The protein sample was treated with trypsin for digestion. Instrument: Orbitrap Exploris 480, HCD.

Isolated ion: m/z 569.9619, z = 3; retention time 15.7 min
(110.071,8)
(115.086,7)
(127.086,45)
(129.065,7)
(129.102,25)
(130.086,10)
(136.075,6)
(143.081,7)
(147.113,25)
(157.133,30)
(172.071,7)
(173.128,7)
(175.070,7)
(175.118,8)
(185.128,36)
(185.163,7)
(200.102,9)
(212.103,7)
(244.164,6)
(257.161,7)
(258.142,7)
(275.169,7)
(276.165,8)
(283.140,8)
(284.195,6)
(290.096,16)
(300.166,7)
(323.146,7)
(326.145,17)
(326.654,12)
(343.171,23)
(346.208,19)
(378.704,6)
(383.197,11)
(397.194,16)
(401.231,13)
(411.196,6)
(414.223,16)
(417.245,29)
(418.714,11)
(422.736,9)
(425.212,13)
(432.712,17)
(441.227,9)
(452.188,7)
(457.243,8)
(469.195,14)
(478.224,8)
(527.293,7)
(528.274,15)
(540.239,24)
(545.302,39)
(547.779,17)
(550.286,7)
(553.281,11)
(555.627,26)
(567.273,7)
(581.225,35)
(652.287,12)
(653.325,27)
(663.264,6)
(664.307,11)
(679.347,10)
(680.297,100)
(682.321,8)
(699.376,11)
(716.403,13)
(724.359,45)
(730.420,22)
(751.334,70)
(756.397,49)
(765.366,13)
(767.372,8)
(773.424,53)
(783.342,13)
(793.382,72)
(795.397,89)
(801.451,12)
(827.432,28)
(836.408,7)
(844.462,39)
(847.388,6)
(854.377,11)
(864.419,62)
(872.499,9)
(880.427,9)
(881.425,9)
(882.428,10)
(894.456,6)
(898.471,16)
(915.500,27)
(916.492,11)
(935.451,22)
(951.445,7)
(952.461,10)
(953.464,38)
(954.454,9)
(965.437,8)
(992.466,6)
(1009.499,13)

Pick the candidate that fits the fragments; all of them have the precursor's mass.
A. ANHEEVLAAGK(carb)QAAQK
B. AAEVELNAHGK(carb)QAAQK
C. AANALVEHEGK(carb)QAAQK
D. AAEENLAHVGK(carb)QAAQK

(A)
b and y ions matched to peaks: 19 for A, 10 for B, 10 for C and 11 for D.

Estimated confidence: probable
Annotation: 147.113: y1 | 275.169: y2 | 346.208: y3 | 417.245: y4 | 545.302: y5 | 716.403: y6 | 773.424: y7 | 844.462: y8 | 422.736: y8^2 | 915.500: y9 | 323.146: b3 | 452.188: b4 | 581.225: b5 | 680.297: b6 | 793.382: b7 | 397.194: b7^2 | 864.419: b8 | 432.712: b8^2 | 935.451: b9 | 129.102: y1-H2O | 130.086: y1-NH3 | 257.161: y2-H2O | 258.142: y2-NH3 | 528.274: y5-NH3 | 699.376: y6-NH3 | 756.397: y7-NH3 | 378.704: y7-NH3^2 | 827.432: y8-NH3 | 414.223: y8-NH3^2 | 898.471: y9-NH3 | 847.388: b8-NH3 | 115.086: internal AA-CO | 129.065: internal AG | 143.081: internal AA | 157.133: internal LA-CO | 185.128: internal LA | 200.102: internal QA | 284.195: internal VLA | 300.166: internal K(carb)Q | 110.071: immonium H